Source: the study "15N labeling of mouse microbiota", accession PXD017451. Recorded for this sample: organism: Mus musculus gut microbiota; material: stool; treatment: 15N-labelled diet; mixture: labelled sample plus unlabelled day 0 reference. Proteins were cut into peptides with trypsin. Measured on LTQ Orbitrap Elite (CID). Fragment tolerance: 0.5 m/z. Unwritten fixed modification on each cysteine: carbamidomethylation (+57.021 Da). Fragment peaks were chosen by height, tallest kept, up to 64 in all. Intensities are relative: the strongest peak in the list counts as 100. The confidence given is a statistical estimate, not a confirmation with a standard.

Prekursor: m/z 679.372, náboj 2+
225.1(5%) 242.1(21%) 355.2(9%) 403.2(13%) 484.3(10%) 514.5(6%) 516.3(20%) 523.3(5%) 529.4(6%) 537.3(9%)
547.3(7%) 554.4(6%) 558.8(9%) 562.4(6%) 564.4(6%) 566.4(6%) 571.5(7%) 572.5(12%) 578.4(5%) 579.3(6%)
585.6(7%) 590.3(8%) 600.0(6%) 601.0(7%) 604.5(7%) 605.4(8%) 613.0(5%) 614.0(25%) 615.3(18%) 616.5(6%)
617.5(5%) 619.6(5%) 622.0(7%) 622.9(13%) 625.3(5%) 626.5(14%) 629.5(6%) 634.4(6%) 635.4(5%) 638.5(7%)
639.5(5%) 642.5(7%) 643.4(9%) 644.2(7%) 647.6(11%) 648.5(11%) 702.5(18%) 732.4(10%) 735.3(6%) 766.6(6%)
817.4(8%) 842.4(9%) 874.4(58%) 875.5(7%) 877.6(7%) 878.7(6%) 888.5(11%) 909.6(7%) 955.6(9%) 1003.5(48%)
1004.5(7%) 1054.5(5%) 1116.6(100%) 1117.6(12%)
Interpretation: IQIEGDSVIVER
P(correct): 99%
Other candidates: none found
Calculated mass: 1356.7249 Da | Intensity explained: 59%
Marked peaks: 225.1 b2-NH3; 242.1 b2; 355.2 b3; 403.2 y3; 484.3 b4; 516.3 y4; 523.3 b5-H2O; 558.8 y10++; 614.0 y11-H2O++; 615.3 y5; 622.9 y11++; 702.5 y6; 817.4 y7; 842.4 b8; 874.4 y8; 875.5 y8 iso1; 955.6 b9; 1003.5 y9; 1004.5 y9 iso1; 1054.5 b10; 1116.6 y10; 1117.6 y10 iso1